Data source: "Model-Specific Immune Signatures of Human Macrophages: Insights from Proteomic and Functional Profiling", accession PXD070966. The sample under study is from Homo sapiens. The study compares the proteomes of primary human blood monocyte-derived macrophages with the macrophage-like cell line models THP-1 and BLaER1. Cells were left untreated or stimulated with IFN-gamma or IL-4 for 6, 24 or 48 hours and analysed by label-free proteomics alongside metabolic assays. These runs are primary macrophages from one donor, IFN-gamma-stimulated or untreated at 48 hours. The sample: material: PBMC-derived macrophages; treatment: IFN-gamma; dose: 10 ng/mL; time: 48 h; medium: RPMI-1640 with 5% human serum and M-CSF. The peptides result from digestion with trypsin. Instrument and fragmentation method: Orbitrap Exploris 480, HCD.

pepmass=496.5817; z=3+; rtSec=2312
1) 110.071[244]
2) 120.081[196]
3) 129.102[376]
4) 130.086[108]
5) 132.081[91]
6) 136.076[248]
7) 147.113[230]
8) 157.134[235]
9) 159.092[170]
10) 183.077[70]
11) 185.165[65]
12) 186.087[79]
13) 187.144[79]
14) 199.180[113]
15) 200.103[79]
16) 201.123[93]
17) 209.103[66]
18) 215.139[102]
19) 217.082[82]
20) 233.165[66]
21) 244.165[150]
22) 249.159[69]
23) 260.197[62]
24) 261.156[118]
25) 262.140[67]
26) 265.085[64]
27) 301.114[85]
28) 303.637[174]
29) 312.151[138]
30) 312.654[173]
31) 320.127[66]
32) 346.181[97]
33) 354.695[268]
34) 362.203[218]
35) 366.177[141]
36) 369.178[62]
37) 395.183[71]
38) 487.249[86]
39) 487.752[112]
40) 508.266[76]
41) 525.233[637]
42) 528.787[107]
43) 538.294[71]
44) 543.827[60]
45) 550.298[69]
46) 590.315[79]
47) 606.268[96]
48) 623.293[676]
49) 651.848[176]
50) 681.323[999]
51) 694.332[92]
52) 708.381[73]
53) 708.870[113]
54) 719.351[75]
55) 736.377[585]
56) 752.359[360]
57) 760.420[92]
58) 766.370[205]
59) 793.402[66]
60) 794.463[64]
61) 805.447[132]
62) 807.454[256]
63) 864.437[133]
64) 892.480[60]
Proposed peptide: WAHLDIAGVM(+31.99)TNK 90%
Mass error: -0.4 ppm; Cleavages seen: 10 of 12; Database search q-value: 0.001; Taxon: Homo sapiens; Order not shown by the fragments: W1-H3
Peak labels: 110.07 is imm H, 129.10 is y1-H2O, 130.09 is y1-NH3, 147.11 is y1, 159.09 is imm W, 209.10 is int(AH), 261.16 is y2, 265.09 is int(M(+31.99)T), 312.15 is b5^2+, 312.65 is y5^2+, 320.13 is int(GVM(+31.99)), 362.20 is y3, 366.18 is int(HLD), 395.18 is b3, 508.27 is b4, 525.23 is y4, 623.29 is b5, 681.32 is y6, 708.38 is a6, 736.38 is b6, 752.36 is y7, 864.44 is b8